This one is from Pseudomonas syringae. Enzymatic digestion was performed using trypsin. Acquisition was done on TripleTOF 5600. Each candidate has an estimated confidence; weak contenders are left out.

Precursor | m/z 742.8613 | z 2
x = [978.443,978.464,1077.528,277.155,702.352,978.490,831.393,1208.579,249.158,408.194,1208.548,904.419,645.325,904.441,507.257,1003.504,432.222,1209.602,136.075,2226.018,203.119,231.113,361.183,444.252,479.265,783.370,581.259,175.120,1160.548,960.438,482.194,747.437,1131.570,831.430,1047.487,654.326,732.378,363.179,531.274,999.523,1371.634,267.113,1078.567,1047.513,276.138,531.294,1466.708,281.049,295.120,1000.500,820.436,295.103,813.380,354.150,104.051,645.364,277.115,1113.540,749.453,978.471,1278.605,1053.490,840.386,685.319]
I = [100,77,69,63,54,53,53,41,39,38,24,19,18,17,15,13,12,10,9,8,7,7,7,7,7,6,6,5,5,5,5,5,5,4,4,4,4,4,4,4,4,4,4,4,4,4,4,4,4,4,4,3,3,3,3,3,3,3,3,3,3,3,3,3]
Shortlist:
1) LYMVFEGNVAGER, 0.99
Calculated mass: 1483.7129 Da
Error: -3.3 ppm
Backbone bonds with an ion: 11 of 12
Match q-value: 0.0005
Order not shown by the fragments: G11-E12
Peaks accounted for: 104.051 [Imm-M]; 136.075 [Imm-Y]; 175.120 [y1]; 231.113 [int MV]; 249.158 [a2]; 277.155 [b2]; 361.183 [y3]; 408.194 [b3]; 432.222 [y4]; 479.265 [a4]; 507.257 [b4]; 531.294 [y5]; 645.325 [y6]; 654.326 [b5]; 685.319 [y7-NH3]; 702.352 [y7]; 783.370 [b6]; 813.380 [y8-H2O]; 831.393 [y8]; 840.386 [b7]; 960.438 [y9-H2O]; 978.464 [y9]; 1053.490 [b9]; 1077.528 [y10]; 1208.579 [y11]; 1371.634 [y12]